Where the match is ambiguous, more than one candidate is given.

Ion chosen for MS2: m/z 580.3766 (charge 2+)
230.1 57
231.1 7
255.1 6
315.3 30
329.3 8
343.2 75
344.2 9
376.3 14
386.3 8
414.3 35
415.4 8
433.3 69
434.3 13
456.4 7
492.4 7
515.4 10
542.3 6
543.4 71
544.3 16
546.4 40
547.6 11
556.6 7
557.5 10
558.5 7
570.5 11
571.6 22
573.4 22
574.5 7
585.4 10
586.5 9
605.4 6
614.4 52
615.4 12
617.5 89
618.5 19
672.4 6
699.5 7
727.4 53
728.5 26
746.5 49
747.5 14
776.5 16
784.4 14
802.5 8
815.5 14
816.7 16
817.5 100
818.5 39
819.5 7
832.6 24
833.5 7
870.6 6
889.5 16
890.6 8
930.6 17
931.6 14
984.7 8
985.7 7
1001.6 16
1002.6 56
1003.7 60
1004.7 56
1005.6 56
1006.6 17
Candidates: {"[TMT6plex]-LAEALGK[TMT6plex]": "80%", "[TMT6plex]-LAEAIGK[TMT6plex]": "20%"}
Assignments, taking the likeliest candidate:
ion	m/z
y6	817.5
y4	617.5
b1	343.2
b3	543.4
y2	433.3
b5	727.4
b4	614.4
y5	746.5
y3	546.4
y6 isotope	818.5
b2	414.3
a1	315.3
prec-H2O(2+)	571.6
y4 isotope	618.5
b3 isotope	544.3
b6	784.4
y5 isotope	747.5
y1	376.3
y2 isotope	434.3
b4 isotope	615.4
y3 isotope	547.6
a3	515.4
a2	386.3
b2 isotope	415.4
a5	699.5

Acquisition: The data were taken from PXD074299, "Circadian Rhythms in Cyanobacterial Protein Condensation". The specimen is from Synechococcus elongatus PCC 7942 = FACHB-805. The sample: strain: PCC 7942; time: dusk; extract: insoluble pellet fraction. The proteins had been digested by trypsin. Instrument and fragmentation method: Orbitrap Fusion Lumos, CID. Fragment tolerance: 0.5 m/z.